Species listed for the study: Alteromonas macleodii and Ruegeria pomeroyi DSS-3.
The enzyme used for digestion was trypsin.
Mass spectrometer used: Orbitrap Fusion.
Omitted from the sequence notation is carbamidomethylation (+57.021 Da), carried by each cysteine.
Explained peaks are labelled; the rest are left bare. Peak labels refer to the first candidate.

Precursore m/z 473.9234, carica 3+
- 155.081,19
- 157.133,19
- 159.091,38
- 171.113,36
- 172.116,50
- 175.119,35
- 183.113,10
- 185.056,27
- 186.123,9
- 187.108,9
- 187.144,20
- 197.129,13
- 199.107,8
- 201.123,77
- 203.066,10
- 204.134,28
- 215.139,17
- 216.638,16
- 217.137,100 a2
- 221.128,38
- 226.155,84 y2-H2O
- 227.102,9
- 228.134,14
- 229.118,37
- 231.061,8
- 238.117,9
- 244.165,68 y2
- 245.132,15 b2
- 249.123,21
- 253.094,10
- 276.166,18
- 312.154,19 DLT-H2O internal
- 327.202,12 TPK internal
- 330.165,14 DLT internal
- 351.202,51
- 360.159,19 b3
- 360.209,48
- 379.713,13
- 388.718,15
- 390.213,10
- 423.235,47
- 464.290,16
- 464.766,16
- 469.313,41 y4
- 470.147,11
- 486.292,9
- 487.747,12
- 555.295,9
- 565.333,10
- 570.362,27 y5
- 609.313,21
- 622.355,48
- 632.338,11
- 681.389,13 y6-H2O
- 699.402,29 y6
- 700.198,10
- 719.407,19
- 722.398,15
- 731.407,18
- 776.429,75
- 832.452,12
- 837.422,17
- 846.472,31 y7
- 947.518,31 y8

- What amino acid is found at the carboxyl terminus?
  K, that is, lysine.

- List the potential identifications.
  MLDLTFETPKPK
Match confidence: high
Alternatives: none in contention

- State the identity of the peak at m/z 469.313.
  m/z 469.313 corresponds to y4, i.e. the last 4 residues (PKPK), charge 1+.